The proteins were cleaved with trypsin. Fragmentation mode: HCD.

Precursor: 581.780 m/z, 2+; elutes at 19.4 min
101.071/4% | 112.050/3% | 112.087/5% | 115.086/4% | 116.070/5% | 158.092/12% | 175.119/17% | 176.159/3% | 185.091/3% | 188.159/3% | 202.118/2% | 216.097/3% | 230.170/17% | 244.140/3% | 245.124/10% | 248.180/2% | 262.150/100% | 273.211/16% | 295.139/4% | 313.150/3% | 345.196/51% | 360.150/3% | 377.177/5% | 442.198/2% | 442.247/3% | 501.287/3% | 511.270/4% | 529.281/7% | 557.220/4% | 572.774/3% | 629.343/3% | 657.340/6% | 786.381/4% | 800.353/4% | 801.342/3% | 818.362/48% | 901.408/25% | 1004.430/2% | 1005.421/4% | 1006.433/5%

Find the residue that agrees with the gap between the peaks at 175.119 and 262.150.
The gap is 87.031, which matches serine (S), residue mass 87.032.

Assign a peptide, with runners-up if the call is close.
{"[+229.1629]-DPSQEDSR": "strong"}

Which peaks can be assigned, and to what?
imm Q 101.071; imm R-NH3 112.087; y1-NH3 158.092; y1 175.119; int PS 185.091; int SQ 216.097; whole tag 230.170; y2-H2O 244.140; y2-NH3 245.124; y2 262.150; int PSQ-H2O 295.139; int PSQ 313.150; b1 345.196; y3-NH3 360.150; y3 377.177; b2 442.247; a3 501.287; b3-H2O 511.270; b3 529.281; int PSQED 557.220; precursor-H2O++ 572.774; a4 629.343; b4 657.340; b5 786.381; y7-H2O 800.353; y7-NH3 801.342; y7 818.362; b6 901.408